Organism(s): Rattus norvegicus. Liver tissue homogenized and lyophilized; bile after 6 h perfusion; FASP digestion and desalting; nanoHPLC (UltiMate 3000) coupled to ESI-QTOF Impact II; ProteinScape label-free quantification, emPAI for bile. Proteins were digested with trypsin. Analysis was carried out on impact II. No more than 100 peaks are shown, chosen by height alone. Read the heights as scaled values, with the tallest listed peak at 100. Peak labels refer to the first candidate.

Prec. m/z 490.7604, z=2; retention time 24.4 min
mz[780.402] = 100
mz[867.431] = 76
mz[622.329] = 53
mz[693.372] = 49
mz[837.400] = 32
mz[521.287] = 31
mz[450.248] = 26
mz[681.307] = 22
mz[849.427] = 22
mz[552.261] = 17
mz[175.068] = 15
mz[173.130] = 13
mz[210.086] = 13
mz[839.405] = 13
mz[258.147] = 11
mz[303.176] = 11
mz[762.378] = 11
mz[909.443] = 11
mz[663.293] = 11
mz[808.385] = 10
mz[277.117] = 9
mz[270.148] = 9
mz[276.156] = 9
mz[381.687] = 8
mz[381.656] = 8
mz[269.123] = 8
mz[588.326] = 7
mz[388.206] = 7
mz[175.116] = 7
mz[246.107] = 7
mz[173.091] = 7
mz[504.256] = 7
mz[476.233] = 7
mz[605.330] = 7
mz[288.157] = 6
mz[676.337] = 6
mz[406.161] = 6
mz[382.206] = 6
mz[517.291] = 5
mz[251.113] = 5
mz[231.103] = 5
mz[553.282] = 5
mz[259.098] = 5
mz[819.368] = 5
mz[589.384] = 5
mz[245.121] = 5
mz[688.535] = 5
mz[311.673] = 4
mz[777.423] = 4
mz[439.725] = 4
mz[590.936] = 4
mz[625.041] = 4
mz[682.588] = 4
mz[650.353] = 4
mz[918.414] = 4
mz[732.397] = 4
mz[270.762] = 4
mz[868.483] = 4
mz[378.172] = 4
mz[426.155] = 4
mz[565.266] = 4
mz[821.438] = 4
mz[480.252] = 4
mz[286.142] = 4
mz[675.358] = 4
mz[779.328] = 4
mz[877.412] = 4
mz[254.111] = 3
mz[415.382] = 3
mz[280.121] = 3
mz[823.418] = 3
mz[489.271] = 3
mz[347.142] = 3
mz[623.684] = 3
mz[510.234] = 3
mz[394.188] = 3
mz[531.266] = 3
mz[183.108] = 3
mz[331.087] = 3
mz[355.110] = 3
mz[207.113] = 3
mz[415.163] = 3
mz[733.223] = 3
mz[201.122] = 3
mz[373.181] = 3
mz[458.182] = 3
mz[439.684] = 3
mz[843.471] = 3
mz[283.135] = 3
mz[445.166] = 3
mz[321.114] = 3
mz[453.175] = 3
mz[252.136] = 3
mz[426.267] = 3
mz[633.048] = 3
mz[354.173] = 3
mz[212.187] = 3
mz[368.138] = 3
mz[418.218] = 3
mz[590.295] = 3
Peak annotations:
- y1 +R, 175.116
- y2 +Q, 303.176
- y3 +F, 450.248
- y4 +A, 521.287
- y5 +T, 622.329
- y5^2+, 311.673
- y6 +A, 693.372
- y7 +S, 780.402
- y8 +S, 867.431
- b2 +LS, 201.122
- b3 +S, 288.157
- y4-NH3, 504.256
- y6-H2O, 675.358
- y6-NH3, 676.337
- y7-H2O, 762.378
- y8-H2O, 849.427
- b3-H2O, 270.148
- a2, 173.130
- internal AT, 173.091
- internal SSA, 246.107
Candidates, best first:
  LSSATAFQR, probability 99%
Modified residues: none
Chemical formula: C42H69N13O14
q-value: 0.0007
Species: Rattus norvegicus
Precursor neutral mass: 979.506 Da
Order not fixed by the main ion series: none